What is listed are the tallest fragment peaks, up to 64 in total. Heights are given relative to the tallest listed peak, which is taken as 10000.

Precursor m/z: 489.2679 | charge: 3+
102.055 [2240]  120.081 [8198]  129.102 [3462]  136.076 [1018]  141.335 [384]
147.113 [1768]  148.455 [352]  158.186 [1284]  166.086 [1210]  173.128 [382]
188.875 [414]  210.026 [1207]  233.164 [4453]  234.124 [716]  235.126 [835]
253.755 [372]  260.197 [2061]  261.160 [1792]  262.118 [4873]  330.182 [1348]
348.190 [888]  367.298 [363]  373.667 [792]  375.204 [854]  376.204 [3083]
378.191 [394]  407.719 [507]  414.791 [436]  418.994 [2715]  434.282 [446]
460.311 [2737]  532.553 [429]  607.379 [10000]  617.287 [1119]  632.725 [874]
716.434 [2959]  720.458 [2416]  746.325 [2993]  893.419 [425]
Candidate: SKATNDEIFSILK
Estimated probability: 99%
Mods: none | Molecular formula: C65H108N16O22 | Precursor error: -0.4 ppm | Species: Homo sapiens
Fragment ions: immonium E = 102.06; immonium F = 120.08; y1-18 = 129.10; y1 = 147.11; int. IF-28 = 233.16; y2 = 260.20; int. IF = 261.16; int. IFS-18 = 330.18; int. IFS = 348.19; b7(2+) = 373.67; y4 = 460.31; y5 = 607.38; b6 = 617.29; y6 = 720.46; b7 = 746.33

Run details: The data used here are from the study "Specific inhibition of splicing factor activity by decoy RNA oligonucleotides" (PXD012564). Organism(s): Homo sapiens. The sample: strain: HEK293; material: nuclear extract; extract: biotinylated RNA oligonucleotide pull-down. Proteolytic enzyme: trypsin. The spectra were recorded on Q Exactive. The software merged each recognised isotope cluster into one peak at charge 1.